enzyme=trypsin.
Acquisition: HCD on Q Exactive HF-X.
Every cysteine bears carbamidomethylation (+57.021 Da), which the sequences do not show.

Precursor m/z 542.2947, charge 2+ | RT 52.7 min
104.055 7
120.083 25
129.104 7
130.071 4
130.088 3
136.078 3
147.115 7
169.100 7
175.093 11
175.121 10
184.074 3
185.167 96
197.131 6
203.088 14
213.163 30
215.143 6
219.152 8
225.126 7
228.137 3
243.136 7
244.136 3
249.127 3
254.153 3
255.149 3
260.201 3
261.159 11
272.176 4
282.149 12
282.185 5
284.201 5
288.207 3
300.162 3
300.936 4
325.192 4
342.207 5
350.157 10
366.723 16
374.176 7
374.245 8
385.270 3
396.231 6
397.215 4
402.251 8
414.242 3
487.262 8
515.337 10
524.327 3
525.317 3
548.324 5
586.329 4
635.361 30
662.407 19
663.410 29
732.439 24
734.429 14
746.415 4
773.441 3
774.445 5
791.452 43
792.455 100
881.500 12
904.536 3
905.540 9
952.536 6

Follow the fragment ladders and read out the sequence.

Precursor (2+) at m/z 542.2947: neutral mass 1082.575 Da.

The y-ion series, read from the C-terminus, with a start of 19.018 (water plus a proton):
y1 175.121: +156.103 = R
y2 272.176: +97.055 = P
y4 548.324: +276.148 = possibly L/I + Y (order not shown)
y5 635.361: +87.037 = S
y6 734.429: +99.068 = V
y7 881.500: +147.071 = F
y8 952.536: +71.036 = A
From the final y ion to the full peptide (MH+): 131.05 = M

Starting from a proton (1.007), the b series reads from the N-terminus:
b2 203.088: +202.081 = possibly A + M, or T + T (order not shown)
b3 350.157: +147.069 = F

Together the steps give MAFVS<gap 276.148>PR, with each open stretch written as its mass.

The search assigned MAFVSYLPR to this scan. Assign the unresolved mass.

276.148 = YL (calculated 276.147)
Its calculated mass is 1082.558 Da, and the precursor gives 1082.575.

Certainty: 99%
Ion assignments: [(635.361, "y5"), (120.083, "imm F"), (203.088, "b2"), (734.429, "y6"), (881.500, "y7"), (175.093, "a2"), (350.157, "b3"), (175.121, "y1"), (104.055, "imm M"), (952.536, "y8"), (548.324, "y4"), (272.176, "y2"), (255.149, "y2-NH3"), (136.078, "imm Y")]